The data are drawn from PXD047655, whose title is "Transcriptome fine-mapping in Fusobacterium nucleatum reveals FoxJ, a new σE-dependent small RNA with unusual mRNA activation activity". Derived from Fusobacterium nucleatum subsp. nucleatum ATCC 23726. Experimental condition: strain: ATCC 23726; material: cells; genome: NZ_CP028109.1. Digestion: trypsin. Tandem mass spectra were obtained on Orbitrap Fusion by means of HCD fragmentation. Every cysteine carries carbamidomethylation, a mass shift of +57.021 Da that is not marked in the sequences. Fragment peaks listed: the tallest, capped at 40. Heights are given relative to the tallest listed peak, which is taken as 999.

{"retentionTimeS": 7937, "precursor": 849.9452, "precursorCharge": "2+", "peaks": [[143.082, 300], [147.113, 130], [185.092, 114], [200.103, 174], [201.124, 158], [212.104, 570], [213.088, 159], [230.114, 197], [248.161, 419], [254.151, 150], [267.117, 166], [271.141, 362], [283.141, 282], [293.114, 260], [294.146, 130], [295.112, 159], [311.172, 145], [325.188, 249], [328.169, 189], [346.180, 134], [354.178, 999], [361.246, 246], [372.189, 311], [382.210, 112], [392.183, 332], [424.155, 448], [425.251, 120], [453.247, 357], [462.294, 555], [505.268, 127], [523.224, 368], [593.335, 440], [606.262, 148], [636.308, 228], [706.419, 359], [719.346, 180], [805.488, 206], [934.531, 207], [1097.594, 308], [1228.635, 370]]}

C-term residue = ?
Lysine, K.

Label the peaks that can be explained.
m/z 147.113: y1 +K
m/z 248.161: y2 +T
m/z 361.246: y3 +L
m/z 462.294: y4 +T
m/z 593.335: y5 +M
m/z 706.419: y6 +L
m/z 805.488: y7 +V
m/z 934.531: y8 +E
m/z 1097.594: y9 +Y
m/z 1228.635: y10 +M
m/z 143.082: b2 +AA
m/z 271.141: b3 +Q
m/z 372.189: b4 +T
m/z 354.178: b4-H2O
m/z 453.247: b5-H2O
m/z 200.103: int AQ
m/z 201.124: int TV
m/z 212.104: int QT-H2O
m/z 230.114: int QT
m/z 267.117: int MY-CO
m/z 293.114: int YE
m/z 295.112: int MY
m/z 328.169: int LMT-H2O
m/z 346.180: int LMT
m/z 392.183: int YEV
m/z 424.155: int MYE
m/z 505.268: int YEVL
m/z 523.224: int VMYE

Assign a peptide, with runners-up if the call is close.
AAQTVMYEVLMTLTK
How sure: secure, 99%

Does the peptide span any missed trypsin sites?
None.